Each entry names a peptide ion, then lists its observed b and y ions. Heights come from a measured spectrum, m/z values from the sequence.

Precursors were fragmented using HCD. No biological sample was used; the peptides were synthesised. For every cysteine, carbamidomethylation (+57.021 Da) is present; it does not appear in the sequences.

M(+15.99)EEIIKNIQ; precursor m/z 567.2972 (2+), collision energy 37
147.076 100 y1
260.160 11 y2
277.085 35 b2
374.203 4 y3
406.128 45 b3
437.721 1 b7++
502.298 30 y4
519.212 20 b4
615.382 19 y5
632.296 6 b5
728.466 7 y6
760.391 2 b6
857.509 3 y7
874.434 8 b7
986.552 2 y8
987.518 1 b8

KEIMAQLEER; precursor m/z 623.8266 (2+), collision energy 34
175.119 42 y1
258.145 24 b2
304.162 43 y2
371.229 22 b3
433.204 11 y3
502.269 7 b4
546.288 19 y4
573.307 5 b5
674.347 27 y5
701.365 3 b6
745.384 77 y6
814.449 1 b7
876.424 100 y7
943.492 3 b8
989.508 97 y8
1118.551 62 y9

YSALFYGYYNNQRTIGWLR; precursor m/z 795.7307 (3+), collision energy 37
175.119 92 y1
251.103 32 b2
288.203 16 y2
322.140 38 b3
435.224 8 b4
474.282 8 y3
515.301 6 y8++
531.304 34 y4
572.323 6 y9++
629.344 8 y10++
644.388 18 y5
710.876 18 y11++
745.436 26 y6
792.408 18 y12++
820.918 88 y13++
902.450 100 y14++
975.984 96 y15++
1032.526 22 y16++
1068.045 20 y17++
1111.561 16 y18++